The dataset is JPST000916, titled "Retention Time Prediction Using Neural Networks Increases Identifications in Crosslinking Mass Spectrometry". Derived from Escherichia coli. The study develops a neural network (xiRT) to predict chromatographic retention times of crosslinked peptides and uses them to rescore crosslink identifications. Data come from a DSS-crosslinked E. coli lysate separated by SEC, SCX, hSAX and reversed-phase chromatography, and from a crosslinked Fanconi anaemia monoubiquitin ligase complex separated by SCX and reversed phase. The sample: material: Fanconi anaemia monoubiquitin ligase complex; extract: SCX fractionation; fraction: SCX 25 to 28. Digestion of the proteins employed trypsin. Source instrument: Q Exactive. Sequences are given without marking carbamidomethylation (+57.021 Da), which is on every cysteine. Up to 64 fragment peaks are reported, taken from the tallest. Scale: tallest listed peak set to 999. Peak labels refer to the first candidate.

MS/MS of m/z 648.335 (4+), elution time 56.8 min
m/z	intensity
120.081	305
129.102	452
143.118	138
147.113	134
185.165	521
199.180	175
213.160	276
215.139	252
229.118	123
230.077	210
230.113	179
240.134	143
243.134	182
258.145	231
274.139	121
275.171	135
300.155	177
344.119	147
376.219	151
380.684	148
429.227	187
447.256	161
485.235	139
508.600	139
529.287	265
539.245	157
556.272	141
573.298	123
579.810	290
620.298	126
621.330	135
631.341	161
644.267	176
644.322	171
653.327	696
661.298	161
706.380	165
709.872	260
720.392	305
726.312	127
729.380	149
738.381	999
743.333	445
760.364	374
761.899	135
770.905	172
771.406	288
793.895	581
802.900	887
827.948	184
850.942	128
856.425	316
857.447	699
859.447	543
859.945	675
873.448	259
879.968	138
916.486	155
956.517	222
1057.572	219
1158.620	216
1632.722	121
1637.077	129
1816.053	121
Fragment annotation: 147.113: y1; 275.171: y2; 376.219: y3; 447.256: y4; 720.392: y7; 857.447: y8; 429.227: y8(2+); 956.517: y9; 1057.572: y10; 529.287: y10(2+); 1158.620: y11; 579.810: y11(2+); 653.327: y12(2+); 709.872: y13(2+); 738.381: y14(2+); 802.900: y15(2+); 859.447: y16(2+); 573.298: y16(3+); 213.160: b2; 556.272: b5; 760.364: b7; 873.448: b8; 129.102: y1-H2O; 258.145: y2-NH3; 631.341: y6-H2O; 621.330: y12-CH4SO(2+); 644.322: y12-H2O(2+); 706.380: y14-CH4SO(2+); 729.380: y14-H2O(2+); 770.905: y15-CH4SO(2+); 793.895: y15-H2O(2+); 539.245: b5-NH3; 743.333: b7-NH3; 856.425: b8-NH3; 185.165: a2; 215.139: int IE-CO; 230.077: int ND; 230.113: int TQ; 243.134: int IE; 274.139: int ATT; 300.155: int IEG; 344.119: int NDN; 120.081: imm F; 771.406: y15-CH4SO(2+) isotope; 859.945: y16(2+) isotope
Proposed peptide: VINDNFGIIEGLM(ox)TTVHATTATQK
Certainty: almost certain
Elemental formula: C112H184N30O38S | Monoisotopic mass: 2589.3109 Da | Share of listed intensity explained: 84% | Cleavages seen: 17 of 23 | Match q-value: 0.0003 | Neutral mass: 2589.311 Da